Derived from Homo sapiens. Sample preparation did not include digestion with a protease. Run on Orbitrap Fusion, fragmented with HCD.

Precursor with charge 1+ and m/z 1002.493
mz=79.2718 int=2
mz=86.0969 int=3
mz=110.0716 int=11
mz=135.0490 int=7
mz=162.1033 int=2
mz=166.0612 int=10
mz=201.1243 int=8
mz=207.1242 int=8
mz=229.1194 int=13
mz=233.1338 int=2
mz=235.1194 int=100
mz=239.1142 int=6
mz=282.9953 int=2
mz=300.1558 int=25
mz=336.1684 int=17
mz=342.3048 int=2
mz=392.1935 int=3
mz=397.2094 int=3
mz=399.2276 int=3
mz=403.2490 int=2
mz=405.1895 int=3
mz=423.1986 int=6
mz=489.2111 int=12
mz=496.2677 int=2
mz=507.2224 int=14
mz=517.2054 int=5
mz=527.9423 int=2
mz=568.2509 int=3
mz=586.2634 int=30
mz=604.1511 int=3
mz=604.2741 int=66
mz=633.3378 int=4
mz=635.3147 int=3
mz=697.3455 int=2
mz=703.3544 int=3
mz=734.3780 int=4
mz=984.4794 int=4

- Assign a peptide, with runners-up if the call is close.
  DLAVPHTSY [very strong, 99%]

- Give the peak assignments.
  L/I immonium: 86.0969
H immonium: 110.0716
a2: 201.1243
int. PH-CO: 207.1242
b2: 229.1194
int. PH: 235.1194
int. HT: 239.1142
b3: 300.1558
int. PHT: 336.1684
b4: 399.2276
int. PHTS: 423.1986
y4-H2O: 489.2111
y4: 507.2224
y5-H2O: 586.2634
y5: 604.2741
b6: 633.3378
y6: 703.3544
b7: 734.3780
p-H2O: 984.4794

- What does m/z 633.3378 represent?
  The ion at m/z 633.3378 is b6, corresponding to the first 6 residues (DLAVPH), charge 1+.

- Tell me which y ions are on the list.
  y4, y5 and y6.